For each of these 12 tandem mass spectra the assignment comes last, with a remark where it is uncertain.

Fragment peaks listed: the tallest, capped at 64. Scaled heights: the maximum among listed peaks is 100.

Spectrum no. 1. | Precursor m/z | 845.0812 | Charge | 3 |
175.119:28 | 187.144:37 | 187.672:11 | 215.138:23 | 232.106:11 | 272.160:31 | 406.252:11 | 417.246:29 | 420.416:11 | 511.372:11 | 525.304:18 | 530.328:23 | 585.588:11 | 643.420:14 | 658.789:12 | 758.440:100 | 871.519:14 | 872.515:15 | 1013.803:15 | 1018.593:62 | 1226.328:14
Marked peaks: {"y1": 175.119, "a2": 187.144, "b2": 215.138, "b3": 272.160, "y3": 417.246, "b6-18": 525.304, "y4": 530.328, "y5": 643.420, "y6": 758.440, "y7": 871.519, "y8": 1018.593}
Hits:
1) TIGIASPEADDDNSEFLDLLLER (confidence 90%)
Stretches of unproven order: T1-I2, I4-E15, L21-E22

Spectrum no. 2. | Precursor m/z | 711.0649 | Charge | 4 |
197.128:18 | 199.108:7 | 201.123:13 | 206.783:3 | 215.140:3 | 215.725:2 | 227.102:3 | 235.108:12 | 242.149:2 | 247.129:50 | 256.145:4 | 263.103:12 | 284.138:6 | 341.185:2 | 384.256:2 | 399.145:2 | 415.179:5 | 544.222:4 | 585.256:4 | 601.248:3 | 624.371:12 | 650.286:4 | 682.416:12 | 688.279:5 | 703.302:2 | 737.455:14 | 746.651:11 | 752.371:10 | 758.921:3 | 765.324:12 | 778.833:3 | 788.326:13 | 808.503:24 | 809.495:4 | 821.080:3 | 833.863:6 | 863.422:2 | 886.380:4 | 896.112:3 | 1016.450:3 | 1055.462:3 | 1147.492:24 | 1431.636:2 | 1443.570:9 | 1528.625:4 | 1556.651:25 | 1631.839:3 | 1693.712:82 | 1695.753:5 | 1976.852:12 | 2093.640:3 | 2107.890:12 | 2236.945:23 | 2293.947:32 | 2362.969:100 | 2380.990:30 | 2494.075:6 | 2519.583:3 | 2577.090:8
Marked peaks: {"int. LT-18": 197.128, "int. SL": 201.123, "int. LT": 215.140, "a2": 235.108, "y2": 247.129, "int. PW-28": 256.145, "b2": 263.103, "int. PW": 284.138, "int. PWM": 415.179, "int. PWME": 544.222, "int. PWMEG": 601.248, "int. PWMEGS": 688.279, "b17^3": 703.302, "b19^3": 765.324, "b13^2": 778.833, "b8": 886.380, "b19^2": 1147.492, "b12": 1443.570, "b13": 1556.651, "b14": 1693.712, "b16": 1976.852, "b17": 2107.890, "b18": 2236.945, "b19": 2293.947, "b20-18": 2362.969, "b20": 2380.990, "b21": 2494.075, "b22-18": 2577.090}
Hits:
1) FDSAGRHDYYC[Carbamidomethyl]ALHPWMEGSLTVE (confidence 99%)
Stretches of unproven order: F1-D2, S3-D8, Y9-A12, P15-W16, V23-E24

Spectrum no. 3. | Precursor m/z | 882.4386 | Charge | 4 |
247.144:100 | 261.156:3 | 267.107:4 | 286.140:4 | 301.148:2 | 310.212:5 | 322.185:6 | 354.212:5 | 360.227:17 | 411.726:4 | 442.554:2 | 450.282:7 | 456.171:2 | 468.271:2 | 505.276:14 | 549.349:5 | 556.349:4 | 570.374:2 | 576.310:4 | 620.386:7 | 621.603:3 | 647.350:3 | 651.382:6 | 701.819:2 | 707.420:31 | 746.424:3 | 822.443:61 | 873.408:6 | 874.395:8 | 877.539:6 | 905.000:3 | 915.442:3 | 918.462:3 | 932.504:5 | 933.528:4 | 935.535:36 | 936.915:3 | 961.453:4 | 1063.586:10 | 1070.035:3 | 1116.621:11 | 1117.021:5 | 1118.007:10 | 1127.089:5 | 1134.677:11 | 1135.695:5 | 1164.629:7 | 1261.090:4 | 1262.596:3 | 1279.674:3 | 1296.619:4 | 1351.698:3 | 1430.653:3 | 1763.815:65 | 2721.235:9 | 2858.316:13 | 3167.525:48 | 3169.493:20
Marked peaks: {"b2": 247.144, "int. HE": 267.107, "int. PLV": 310.212, "y2": 322.185, "y6^2": 354.212, "b3": 360.227, "y7^2": 411.726, "y3": 450.282, "b8^2": 468.271, "y4": 549.349, "int. PLVHE": 576.310, "y5": 620.386, "int. PLVHEA": 647.350, "y6": 707.420, "y7": 822.443, "b8": 935.535, "y9": 1063.586, "y10": 1164.629, "y21^2": 1261.090, "b22^2": 1296.619, "y23": 2721.235, "y24": 2858.316, "y27": 3167.525}
Hits:
1) VFIPLVHEAVYC[Carbamidomethyl]MERDNASMTQIDSAVKFR (confidence 99%)
Stretches of unproven order: V1-F2, P4-V6, V10-M20, F29-R30

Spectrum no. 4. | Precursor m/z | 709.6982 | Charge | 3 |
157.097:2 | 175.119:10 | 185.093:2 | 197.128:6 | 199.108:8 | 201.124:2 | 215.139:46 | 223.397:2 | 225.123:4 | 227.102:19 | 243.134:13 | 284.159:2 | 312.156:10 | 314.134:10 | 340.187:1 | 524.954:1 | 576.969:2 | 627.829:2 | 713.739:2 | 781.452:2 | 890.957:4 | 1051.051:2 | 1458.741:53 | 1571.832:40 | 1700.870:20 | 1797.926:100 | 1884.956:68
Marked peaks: {"int. SP-28": 157.097, "y1": 175.119, "int. SP": 185.093, "int. PE-28": 199.108, "int. LS": 201.124, "a2": 215.139, "b2-18": 225.123, "int. PE": 227.102, "b2": 243.134, "b3-18": 312.156, "int. SPE": 314.134, "int. PEL": 340.187, "y10^2": 627.829, "y15-17^2": 890.957, "y12": 1458.741, "y13": 1571.832, "y14": 1700.870, "y15": 1797.926, "y16": 1884.956}
Hits:
1) ELSPELGFTKEDRELHAR (confidence 90%)
Stretches of unproven order: E1-L2, G7-F8, T9-A17

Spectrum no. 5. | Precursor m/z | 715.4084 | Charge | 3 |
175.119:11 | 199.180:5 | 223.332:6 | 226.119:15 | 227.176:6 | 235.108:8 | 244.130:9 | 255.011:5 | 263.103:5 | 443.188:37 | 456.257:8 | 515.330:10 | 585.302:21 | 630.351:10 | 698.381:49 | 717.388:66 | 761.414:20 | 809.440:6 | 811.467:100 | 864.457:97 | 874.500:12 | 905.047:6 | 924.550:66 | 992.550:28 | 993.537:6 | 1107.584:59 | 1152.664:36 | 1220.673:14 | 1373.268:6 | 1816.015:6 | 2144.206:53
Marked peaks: {"y1": 175.119, "int. II-28": 199.180, "int. II": 227.176, "int. FS": 235.108, "int. DK": 244.130, "b4": 456.257, "y4": 515.330, "b5": 585.302, "y5": 630.351, "b6": 698.381, "y6": 717.388, "b7": 811.467, "y7": 864.457, "b8": 924.550, "y8": 992.550, "y9": 1107.584, "b10": 1152.664, "y10": 1220.673, "precursor": 2144.206}
Hits:
1) RLADEIIILDKFSDILNR (confidence 99%)
Stretches of unproven order: R1-D4, I15-N17

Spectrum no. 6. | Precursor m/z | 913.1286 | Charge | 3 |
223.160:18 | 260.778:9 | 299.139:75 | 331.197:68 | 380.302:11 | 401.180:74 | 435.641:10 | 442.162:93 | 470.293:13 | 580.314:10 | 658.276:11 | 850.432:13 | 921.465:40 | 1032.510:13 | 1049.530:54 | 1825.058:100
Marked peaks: {"a2": 299.139, "y3": 331.197, "b3": 442.162, "y8": 850.432, "y9": 921.465, "y10-17": 1032.510, "y10": 1049.530}
Hits:
1) YYDVLQSLEHVELVQADASFVSPK (confidence 60%)
2) anything else (confidence 40%)

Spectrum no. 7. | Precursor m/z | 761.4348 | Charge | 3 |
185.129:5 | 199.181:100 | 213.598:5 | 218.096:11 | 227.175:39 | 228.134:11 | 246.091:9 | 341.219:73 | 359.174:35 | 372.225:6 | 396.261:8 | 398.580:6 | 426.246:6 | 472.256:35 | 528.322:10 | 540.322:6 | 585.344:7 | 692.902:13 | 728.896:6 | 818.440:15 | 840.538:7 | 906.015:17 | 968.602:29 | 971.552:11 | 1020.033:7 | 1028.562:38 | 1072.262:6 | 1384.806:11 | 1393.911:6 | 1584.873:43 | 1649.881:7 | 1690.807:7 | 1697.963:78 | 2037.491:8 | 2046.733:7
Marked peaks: {"int. LA": 185.129, "a2": 199.181, "int. NM-28": 218.096, "b2": 227.175, "int. LN": 228.134, "int. NM": 246.091, "b3": 341.219, "int. LNM": 359.174, "y3": 372.225, "b4": 472.256, "y4": 528.322, "b5": 585.344, "y12^2": 692.902, "y7": 840.538, "y16^2": 906.015, "y8": 968.602, "y17^2": 971.552, "y18-17^2": 1020.033, "y18^2": 1028.562, "y12": 1384.806, "y14": 1584.873, "y15": 1697.963}
Hits:
1) LLNMLLAESETVQALKRPQK (confidence 99%)
Stretches of unproven order: A7-E8, S9-V12, A14-K16, P18-K20

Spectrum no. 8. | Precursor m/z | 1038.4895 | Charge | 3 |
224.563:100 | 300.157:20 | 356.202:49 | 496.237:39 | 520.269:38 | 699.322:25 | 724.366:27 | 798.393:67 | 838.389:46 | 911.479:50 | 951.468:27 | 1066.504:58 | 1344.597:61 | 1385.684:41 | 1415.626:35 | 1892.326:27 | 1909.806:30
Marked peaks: {"b3": 356.202, "y4": 496.237, "b9^2": 520.269, "b6": 699.322, "b7": 798.393, "y7": 838.389, "b8": 911.479, "y8": 951.468, "y9": 1066.504, "y11": 1344.597, "y12": 1415.626}
Hits:
1) RAQPMDVLQSC[Carbamidomethyl]VAELADYDLNIDDFSK (confidence 90%)
Stretches of unproven order: R1-Q3, P4-D6, S10-L15, D17-Y18, N21-D23, D24-K27

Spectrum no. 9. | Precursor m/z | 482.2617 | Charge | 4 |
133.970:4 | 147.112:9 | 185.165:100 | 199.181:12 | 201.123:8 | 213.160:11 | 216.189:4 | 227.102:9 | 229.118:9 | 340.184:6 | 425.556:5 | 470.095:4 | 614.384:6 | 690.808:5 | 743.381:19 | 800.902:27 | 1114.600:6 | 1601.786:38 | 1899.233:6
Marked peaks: {"y1": 147.112, "a2": 185.165, "int. ID-28": 201.123, "b2": 213.160, "int. PE": 227.102, "int. ID": 229.118, "int. PEL": 340.184, "y5": 614.384, "y12^2": 743.381, "y13^2": 800.902}
Hits:
1) VIIDDNAMFRHPELKK (confidence 90%)
Stretches of unproven order: V1-I2, D5-H11, P12-K15

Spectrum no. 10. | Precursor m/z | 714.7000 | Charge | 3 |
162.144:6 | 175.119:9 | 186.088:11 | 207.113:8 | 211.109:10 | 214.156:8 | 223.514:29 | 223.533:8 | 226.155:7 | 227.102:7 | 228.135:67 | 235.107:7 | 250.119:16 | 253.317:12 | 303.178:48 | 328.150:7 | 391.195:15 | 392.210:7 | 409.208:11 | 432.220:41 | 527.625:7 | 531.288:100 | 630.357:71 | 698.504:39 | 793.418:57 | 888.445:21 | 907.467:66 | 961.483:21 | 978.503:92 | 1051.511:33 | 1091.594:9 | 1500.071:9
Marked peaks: {"y1": 175.119, "int. AN": 186.088, "int. AY-28": 207.113, "b2-17": 211.109, "int. PE": 227.102, "b2": 228.135, "int. AY": 235.107, "y3": 303.178, "int. PET": 328.150, "b3": 391.195, "y4": 432.220, "y5": 531.288, "y6": 630.357, "y7": 793.418, "b8": 888.445, "y8": 907.467, "y9-17": 961.483, "y9": 978.503, "b9": 1051.511, "y10": 1091.594}
Hits:
1) LNYPETVAYIANYVVEGAR (confidence 99%)
Stretches of unproven order: L1-N2, P4-A8, G17-A18

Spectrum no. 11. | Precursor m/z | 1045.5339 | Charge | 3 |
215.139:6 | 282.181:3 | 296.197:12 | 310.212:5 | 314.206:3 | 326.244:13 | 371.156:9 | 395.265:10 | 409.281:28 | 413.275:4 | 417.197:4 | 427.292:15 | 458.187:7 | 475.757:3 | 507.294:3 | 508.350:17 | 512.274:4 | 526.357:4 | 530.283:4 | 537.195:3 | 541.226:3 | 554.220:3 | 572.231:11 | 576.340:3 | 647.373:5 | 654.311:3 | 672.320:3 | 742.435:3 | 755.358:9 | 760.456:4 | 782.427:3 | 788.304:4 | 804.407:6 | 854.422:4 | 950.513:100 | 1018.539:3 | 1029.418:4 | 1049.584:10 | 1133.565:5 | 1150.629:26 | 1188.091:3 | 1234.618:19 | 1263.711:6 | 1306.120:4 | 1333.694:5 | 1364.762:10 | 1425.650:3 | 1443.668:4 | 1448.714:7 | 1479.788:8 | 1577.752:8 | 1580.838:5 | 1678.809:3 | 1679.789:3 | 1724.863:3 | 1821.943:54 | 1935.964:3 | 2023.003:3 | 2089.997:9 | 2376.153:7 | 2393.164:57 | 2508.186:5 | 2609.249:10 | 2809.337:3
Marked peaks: {"int. LT": 215.139, "int. LTV-18": 296.197, "int. LTV": 314.206, "b3": 326.244, "int. DPSA": 371.156, "b4-18": 409.281, "int. TVTD": 417.197, "b4": 427.292, "int. PSADS": 458.187, "y8^2": 475.757, "y4": 507.294, "b5-18": 508.350, "b5": 526.357, "int. PSADSN": 572.231, "b7": 742.435, "y6": 782.427, "y16-17^2": 854.422, "y8": 950.513, "y9": 1049.584, "y10": 1150.629, "y23-18^2": 1188.091, "y11": 1263.711, "y12": 1364.762, "y13": 1479.788, "y14": 1580.838, "y17": 1821.943, "y18": 1935.964, "y19": 2023.003, "y23-17": 2376.153, "y23": 2393.164, "y24": 2508.186, "y25": 2609.249, "y27": 2809.337}
Hits:
1) VILTVTDPSADSNPGSTDTITVPAFQMTKK (confidence 99%)
Stretches of unproven order: V1-L3, P8-D11, P14-S16, P23-A24, F25-Q26, M27-K30

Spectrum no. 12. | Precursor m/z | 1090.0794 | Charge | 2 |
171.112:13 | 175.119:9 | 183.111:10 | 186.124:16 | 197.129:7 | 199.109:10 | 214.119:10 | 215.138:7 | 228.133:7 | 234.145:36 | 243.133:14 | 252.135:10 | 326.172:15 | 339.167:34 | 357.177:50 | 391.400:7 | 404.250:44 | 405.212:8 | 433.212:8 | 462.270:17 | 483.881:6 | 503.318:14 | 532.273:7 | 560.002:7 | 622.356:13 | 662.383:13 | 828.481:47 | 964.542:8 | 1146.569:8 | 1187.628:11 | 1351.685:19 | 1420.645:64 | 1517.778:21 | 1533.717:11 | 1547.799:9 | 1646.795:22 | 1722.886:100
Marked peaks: {"y2": 234.145, "int. PVE": 326.172, "y4": 404.250, "b4": 462.270, "y5": 503.318, "b5-17": 532.273, "b6": 662.383, "y8": 828.481, "y11": 1187.628, "b12": 1351.685, "y14": 1517.778, "b14": 1547.799}
Hits:
1) KYGISIGC[Carbamidomethyl]IVEMPVEVGISK (confidence 90%)
Stretches of unproven order: K1-I4, S5-I6, G7-I9, V10-M12, P13-V14, G17-I18, S19-K20

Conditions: The sample analysed here came from Nitrososphaera viennensis EN76. Proteins were subjected to digestion with trypsin. Instrument for these spectra: Q Exactive Plus. Processing: isotope clusters collapsed and converted to charge 1; other peaks left as measured.